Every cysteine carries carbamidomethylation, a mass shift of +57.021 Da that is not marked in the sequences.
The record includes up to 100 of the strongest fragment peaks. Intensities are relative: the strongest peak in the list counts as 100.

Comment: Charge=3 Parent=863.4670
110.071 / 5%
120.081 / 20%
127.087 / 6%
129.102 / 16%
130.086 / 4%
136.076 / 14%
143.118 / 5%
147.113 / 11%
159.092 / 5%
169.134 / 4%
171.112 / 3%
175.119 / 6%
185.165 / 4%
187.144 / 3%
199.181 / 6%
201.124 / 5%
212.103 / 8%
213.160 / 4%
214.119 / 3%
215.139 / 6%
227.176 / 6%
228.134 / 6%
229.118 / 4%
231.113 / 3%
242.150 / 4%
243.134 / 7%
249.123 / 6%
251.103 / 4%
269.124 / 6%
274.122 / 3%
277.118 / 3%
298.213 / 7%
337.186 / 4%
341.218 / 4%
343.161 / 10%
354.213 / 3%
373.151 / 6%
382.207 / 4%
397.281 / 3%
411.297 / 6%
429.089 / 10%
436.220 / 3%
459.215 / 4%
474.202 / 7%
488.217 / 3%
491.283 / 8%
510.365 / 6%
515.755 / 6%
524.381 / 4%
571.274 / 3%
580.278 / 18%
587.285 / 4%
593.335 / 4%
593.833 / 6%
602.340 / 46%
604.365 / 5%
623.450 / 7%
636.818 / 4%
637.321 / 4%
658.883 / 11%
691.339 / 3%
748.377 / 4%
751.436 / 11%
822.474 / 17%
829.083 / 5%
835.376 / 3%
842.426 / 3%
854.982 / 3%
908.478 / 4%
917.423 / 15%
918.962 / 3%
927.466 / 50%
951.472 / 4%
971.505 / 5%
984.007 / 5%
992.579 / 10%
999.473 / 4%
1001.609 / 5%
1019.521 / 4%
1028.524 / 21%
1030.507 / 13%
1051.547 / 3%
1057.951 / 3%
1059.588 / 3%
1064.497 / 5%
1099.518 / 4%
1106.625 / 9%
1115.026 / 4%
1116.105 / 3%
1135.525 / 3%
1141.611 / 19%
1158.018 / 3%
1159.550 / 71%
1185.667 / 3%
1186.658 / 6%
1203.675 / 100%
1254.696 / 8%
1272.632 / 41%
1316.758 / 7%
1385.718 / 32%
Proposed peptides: {"KGIETGSEDLEILPNGLAFISSGLK": "confident"}
Theoretical neutral mass: 2587.3745 Da; Precursor mass error: +1.8 ppm; Protein: Serum paraoxonase/arylesterase 1 (PON1, P27169); Organism: Homo sapiens
Ion assignments: 147.113 y1 | 491.283 y5 | 604.365 y6 | 751.436 y7 | 822.474 y8 | 992.579 y10 | 1106.625 y11 | 1203.675 y12 | 602.340 y12²⁺ | 1316.758 y13 | 658.883 y13²⁺ | 917.423 b9 | 459.215 b9²⁺ | 1030.507 b10 | 515.755 b10²⁺ | 1159.550 b11 | 580.278 b11²⁺ | 1272.632 b12 | 636.818 b12²⁺ | 1385.718 b13 | 129.102 y1-H2O | 130.086 y1-NH3 | 1185.667 y12-H2O | 1186.658 y12-NH3 | 593.335 y12-H2O²⁺ | 593.833 y12-NH3²⁺ | 571.274 b11-H2O²⁺ | 984.007 b19-H2O²⁺ | 143.118 internal GI-CO | 171.112 internal GI | 199.181 internal IL-CO | 201.124 internal IS | 212.103 internal PN | 215.139 internal IE-CO | 227.176 internal IL | 229.118 internal DL | 242.150 internal GLA | 243.134 internal IE | 269.124 internal PNG | 382.207 internal LPNG | 120.081 imm F | 637.321 b12²⁺ M+1

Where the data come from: The origin of the sample is Homo sapiens. Conditions of this sample: clinical group: histologically normal; time: adult; material: adrenal gland; extract: SDS-PAGE gel protein fractionation; method: gel fractionation, LTQ Orbitrap Velos; fraction: 11. How were the ions fragmented? By HCD.